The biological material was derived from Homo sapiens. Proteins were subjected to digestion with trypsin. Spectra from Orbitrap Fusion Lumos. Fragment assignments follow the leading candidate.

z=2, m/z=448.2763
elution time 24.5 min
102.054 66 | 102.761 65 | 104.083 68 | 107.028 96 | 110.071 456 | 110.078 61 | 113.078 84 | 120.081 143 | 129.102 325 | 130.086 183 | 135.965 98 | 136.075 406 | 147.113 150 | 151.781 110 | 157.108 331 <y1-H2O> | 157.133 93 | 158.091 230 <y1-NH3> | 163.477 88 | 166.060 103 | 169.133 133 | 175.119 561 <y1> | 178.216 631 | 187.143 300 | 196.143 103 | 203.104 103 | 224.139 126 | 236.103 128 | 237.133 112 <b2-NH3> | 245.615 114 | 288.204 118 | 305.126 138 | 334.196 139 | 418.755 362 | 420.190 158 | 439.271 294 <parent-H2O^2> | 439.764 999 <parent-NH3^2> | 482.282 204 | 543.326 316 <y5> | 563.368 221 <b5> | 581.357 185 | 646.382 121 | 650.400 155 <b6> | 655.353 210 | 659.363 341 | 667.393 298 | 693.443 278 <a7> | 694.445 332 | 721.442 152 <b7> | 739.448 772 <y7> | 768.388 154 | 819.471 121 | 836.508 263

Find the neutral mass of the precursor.
With 1.00728 as the proton mass, (m/z − 1.00728) × 2 = 894.538 Da.

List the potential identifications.
RPVPLSAR
How sure: 0.98
Other candidates: none in contention

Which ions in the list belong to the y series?
y1, y5 and y7.

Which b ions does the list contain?
b5, b6 and b7.